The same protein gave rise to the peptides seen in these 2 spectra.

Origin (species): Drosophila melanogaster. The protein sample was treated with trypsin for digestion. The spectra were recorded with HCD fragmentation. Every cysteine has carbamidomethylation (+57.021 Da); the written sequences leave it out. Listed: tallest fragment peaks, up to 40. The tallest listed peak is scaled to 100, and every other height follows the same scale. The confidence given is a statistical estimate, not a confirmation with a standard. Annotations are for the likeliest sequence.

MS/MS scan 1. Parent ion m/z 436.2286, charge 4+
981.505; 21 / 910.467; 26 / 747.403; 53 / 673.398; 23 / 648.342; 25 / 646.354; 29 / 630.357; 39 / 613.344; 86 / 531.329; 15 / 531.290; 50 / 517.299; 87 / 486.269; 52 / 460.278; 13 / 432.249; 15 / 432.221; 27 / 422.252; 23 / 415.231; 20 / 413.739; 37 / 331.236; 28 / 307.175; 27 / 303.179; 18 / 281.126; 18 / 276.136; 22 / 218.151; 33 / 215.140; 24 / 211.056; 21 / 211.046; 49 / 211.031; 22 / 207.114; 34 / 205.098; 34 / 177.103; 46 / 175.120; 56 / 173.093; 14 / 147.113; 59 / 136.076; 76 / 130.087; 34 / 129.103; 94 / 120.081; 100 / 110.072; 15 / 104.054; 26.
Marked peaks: 147.113: y1 +K, 218.151: y2 +A, 531.329: y5 +ANK, 646.354: y6 +D, 747.403: y7 +T, 910.467: y8 +Y, 981.505: y9 +A, 415.231: b4, 486.269: b5 +A, 129.103: y1-H2O, 130.087: y1-NH3, 276.136: internal AGF, 120.081: immonium F, 136.076: immonium Y
Possible identities: {"KTGQAAGFAYTDANKAK": 0.99}

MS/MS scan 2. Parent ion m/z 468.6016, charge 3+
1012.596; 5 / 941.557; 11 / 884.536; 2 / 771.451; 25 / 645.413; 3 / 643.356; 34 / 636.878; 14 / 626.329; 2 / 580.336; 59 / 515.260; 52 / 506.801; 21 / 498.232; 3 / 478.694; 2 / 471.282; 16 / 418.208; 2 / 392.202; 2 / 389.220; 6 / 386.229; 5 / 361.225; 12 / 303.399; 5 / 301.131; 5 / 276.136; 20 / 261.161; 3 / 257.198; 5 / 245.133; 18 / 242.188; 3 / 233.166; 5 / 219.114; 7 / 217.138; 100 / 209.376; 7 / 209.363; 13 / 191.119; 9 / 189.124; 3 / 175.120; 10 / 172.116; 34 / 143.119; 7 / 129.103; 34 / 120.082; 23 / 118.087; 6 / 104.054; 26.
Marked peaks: 175.120: y1 +R, 418.208: y3 +NE, 515.260: y4 +P, 643.356: y5 +K, 771.451: y6 +K, 386.229: y6 2+, 884.536: y7 +L, 941.557: y8 +G, 471.282: y8 2+, 1012.596: y9 +A, 506.801: y9 2+, 580.336: y10 2+ +F, 636.878: y11 2+ +I, 245.133: b2 +MI, 392.202: b3 +F, 498.232: y4-NH3, 626.329: y5-NH3, 217.138: a2, 191.119: internal FA-CO, 219.114: internal FA, 233.166: internal IF-CO, 242.188: internal LK, 257.198: internal KK, 261.161: internal IF, 276.136: internal FAG, 389.220: internal IFAG, 104.054: immonium M, 120.082: immonium F
Possible identities: {"MIFAGLKKPNER": 0.99}

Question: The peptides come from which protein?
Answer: Cytochrome c-2 (Cyt-c-p, P84029).

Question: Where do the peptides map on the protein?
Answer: KTGQAAGFAYTDANKAK (44-60), MIFAGLKKPNER (85-96).

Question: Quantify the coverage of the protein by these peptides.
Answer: 27%, that is 29 of 108 residues.